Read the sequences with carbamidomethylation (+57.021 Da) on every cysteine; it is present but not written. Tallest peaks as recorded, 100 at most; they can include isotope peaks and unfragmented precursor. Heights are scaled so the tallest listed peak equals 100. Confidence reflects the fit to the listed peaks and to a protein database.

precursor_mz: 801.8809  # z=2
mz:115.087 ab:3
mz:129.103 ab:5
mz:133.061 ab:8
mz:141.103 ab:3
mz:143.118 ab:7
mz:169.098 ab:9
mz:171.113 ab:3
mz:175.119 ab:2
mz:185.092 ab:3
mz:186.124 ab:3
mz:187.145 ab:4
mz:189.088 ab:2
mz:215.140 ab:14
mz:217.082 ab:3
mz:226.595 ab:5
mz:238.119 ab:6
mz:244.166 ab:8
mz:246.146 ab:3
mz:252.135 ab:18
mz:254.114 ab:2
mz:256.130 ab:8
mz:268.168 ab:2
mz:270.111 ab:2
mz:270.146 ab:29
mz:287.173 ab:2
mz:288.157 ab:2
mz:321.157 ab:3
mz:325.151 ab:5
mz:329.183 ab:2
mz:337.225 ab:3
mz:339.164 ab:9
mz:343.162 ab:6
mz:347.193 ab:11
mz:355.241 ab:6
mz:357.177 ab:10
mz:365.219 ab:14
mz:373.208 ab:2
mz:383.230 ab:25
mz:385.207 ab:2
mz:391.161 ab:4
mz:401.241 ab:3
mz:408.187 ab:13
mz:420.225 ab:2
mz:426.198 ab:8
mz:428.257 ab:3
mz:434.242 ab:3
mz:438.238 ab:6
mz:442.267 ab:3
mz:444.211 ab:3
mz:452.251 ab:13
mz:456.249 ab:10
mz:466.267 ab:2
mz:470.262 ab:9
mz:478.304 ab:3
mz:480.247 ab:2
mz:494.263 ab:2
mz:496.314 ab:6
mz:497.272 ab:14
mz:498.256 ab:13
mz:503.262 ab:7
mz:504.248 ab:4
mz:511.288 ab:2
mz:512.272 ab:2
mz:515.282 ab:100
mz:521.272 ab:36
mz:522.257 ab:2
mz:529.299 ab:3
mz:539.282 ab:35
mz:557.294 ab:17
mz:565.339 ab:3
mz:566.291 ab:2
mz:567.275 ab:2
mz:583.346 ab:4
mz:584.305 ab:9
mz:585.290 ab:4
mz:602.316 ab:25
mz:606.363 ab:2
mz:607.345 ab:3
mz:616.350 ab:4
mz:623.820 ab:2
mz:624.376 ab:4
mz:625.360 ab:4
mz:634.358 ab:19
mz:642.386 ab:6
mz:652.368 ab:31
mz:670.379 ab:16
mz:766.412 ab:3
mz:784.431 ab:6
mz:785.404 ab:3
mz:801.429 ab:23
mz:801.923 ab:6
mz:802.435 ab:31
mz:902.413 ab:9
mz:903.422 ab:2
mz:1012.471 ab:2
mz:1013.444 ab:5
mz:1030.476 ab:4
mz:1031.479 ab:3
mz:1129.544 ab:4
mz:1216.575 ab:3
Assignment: GIDTSVQGEDEVEPK (prob. 90%)
Calculated mass: 1601.7421 Da; Share of listed intensity explained: 7%; Bond coverage: 7 of 14; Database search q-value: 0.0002; Observed mass: 1601.747 Da; Residues the ladder does not order: G1-I2, D3-T4, G8-V12, P14-K15
Annotated peaks: 902.413 -> y8; 244.166 -> y2; 143.118 -> a2; 129.103 -> y1-H2O; 1013.444 -> y9-NH3; 1030.476 -> y9; 1129.544 -> y10; 1216.575 -> y11; 171.113 -> b2; 1031.479 -> y9 iso1; 373.208 -> y3; 1012.471 -> y9-H2O; 903.422 -> y8 iso1

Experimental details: The sample was obtained from Arabidopsis thaliana. Conditions of this sample: strain: Col-0; genotype: wild type; treatment: 15N metabolic labelling. enzyme=trypsin. Note that the data were acquired on Orbitrap Exploris 240 with HCD fragmentation.